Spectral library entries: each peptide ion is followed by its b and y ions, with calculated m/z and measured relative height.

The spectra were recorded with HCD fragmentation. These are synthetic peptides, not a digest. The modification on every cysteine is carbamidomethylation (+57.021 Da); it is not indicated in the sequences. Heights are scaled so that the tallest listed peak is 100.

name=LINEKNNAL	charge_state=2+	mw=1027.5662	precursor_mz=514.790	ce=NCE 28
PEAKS
(802.405, 100) y7+
(227.175, 37) b2+
(559.320, 12) y5+
(132.102, 11) y1+
(688.362, 10) y6+
(897.479, 10) b8+
(915.489, 10) y8+
(413.725, 9) b7++
(826.442, 9) b7+
(203.139, 6) y2+
(449.243, 6) b8++
(341.218, 5) b3+
(470.261, 3) b4+
(712.399, 3) b6+
(458.248, 2) y8++
(431.225, 1) y4+

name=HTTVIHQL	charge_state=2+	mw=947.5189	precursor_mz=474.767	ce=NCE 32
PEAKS
(239.114, 100) b2+
(397.219, 41) y3+
(710.420, 29) y6+
(409.219, 26) b7++
(552.314, 23) b5+
(340.162, 17) b3+
(132.102, 15) y1+
(260.160, 15) y2+
(439.230, 14) b4+
(345.190, 13) b6++
(689.373, 12) b6+
(609.372, 10) y5+
(510.303, 9) y4+

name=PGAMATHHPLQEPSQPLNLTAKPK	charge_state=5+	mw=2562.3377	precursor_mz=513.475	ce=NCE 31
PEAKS
(635.803, 100) b12++
(491.308, 82) y9++
(636.312, 70) b18+++
(571.282, 65) b11++
(507.253, 52) b10++
(244.166, 49) y2+
(771.472, 48) y7+
(544.345, 46) y5+
(402.185, 34) b8++
(803.362, 27) b8+
(647.380, 26) y12++
(981.609, 26) y9+
(443.298, 25) y4+
(424.205, 24) b12+++
(657.429, 22) y6+
(226.119, 18) b3+
(666.303, 18) b7+
(381.191, 16) b11+++
(456.556, 16) b13+++
(485.566, 16) b14+++
(727.846, 14) b14++
(372.261, 12) y3+
(450.711, 12) b9++
(155.081, 10) b2+
(884.556, 10) y8+
(327.875, 9) y9+++
(428.196, 7) b5+
(791.875, 7) b15++
(357.159, 6) b4+
(431.922, 6) y12+++
(598.854, 6) y11++
(1013.499, 6) b10+
(147.113, 5) y1+
(684.330, 5) b13++
(386.240, 4) y7++
(442.782, 4) y8++
(329.218, 3) y6++
(529.244, 3) b6+
(1196.700, 3) y11+
(1270.600, 3) b12+
(272.676, 2) y5++
(333.655, 2) b7++
(1141.557, 2) b11+
(555.338, 1) y10++

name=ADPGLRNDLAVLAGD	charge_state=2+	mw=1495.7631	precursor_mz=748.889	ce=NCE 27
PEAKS
(561.799, 100) b11++
(1122.590, 73) b11+
(512.265, 52) b10++
(618.341, 43) b12++
(1023.522, 40) b10+
(375.187, 33) y4+
(262.103, 26) y3+
(1235.674, 20) b12+
(653.859, 15) b13++
(655.857, 15) y13++
(191.066, 14) y2+
(476.746, 10) b9++
(952.485, 10) b9+
(134.045, 7) y1+
(474.256, 7) y5+
(682.370, 3) b14++
(839.401, 3) b8+
(187.071, 2) b2+
(545.293, 2) y6+
(610.331, 2) b6+
(1043.548, 2) y10+
(1306.711, 2) b13+
(454.230, 1) b5+
(1310.706, 1) y13+

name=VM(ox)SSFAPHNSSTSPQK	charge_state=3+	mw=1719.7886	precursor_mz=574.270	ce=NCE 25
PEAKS
(737.850, 100) y14++
(247.111, 23) b2+
(541.765, 17) y10++
(811.367, 16) y15++
(694.334, 12) y13++
(650.818, 8) y12++
(577.283, 7) y11++
(1082.522, 5) y10+
(848.411, 4) y8+
(334.143, 3) b3+
(372.224, 3) y3+
(437.200, 3) b8++
(734.368, 3) y7+
(147.113, 2) y1+
(493.239, 2) y9++
(494.221, 2) b9++
(647.336, 2) y6+

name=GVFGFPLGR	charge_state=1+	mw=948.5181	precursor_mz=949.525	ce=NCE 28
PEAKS
(442.277, 100) y4+
(175.119, 76) y1+
(361.187, 44) b4+
(508.255, 32) b5+
(718.392, 29) b7+
(646.367, 24) y6+
(793.436, 24) y7+
(589.346, 18) y5+
(232.140, 15) y2+
(605.308, 15) b6+
(304.166, 12) b3+
(775.414, 12) b8+

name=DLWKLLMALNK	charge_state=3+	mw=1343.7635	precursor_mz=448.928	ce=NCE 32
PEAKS
(445.277, 100) y4+
(261.156, 75) y2+
(802.486, 71) y7+
(576.317, 63) y5+
(656.377, 63) b5+
(374.240, 41) y3+
(689.401, 41) y6+
(147.113, 28) y1+
(229.118, 28) b2+
(769.461, 23) b6+
(415.198, 18) b3+
(465.794, 17) y8++
(930.581, 16) y8+
(558.834, 14) y9++
(543.293, 11) b4+

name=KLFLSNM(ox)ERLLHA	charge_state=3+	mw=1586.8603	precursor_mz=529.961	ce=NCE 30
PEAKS
(673.848, 100) y11++
(730.390, 53) y12++
(227.114, 39) y2+
(681.384, 34) b11++
(600.314, 30) y10++
(543.772, 25) y9++
(624.842, 12) b10++
(242.186, 11) b2+
(1086.536, 8) y9+
(389.255, 5) b3+
(340.198, 3) y3+
(609.383, 3) y5+
(738.426, 3) y6+
(749.914, 3) b12++
(453.282, 2) y4+
(502.339, 2) b4+
(885.461, 2) y7+
(999.504, 2) y8+
(1199.620, 2) y10+

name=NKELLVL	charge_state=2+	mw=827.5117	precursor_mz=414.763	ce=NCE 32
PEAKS
(132.102, 100) y1+
(598.356, 83) b5+
(485.272, 61) b4+
(243.145, 31) b2+
(231.170, 29) y2+
(372.188, 25) b3+
(697.424, 14) b6+

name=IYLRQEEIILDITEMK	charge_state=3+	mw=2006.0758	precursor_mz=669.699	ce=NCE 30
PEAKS
(849.439, 100) y7+
(932.484, 99) b7+
(1045.568, 98) b8+
(736.355, 86) y6+
(962.523, 42) y8+
(865.971, 38) y14++
(1158.652, 32) b9+
(621.328, 31) y5+
(466.745, 27) b7++
(508.244, 24) y4+
(947.503, 23) y15++
(523.287, 17) b8++
(278.153, 16) y2+
(277.155, 13) b2+
(147.113, 10) y1+
(407.196, 9) y3+
(803.441, 8) b6+
(1075.607, 8) y9+
(579.830, 5) b9++
(809.429, 5) y13++
(425.223, 3) y7++
(402.224, 2) b6++
(481.765, 2) y8++
(546.340, 2) b4+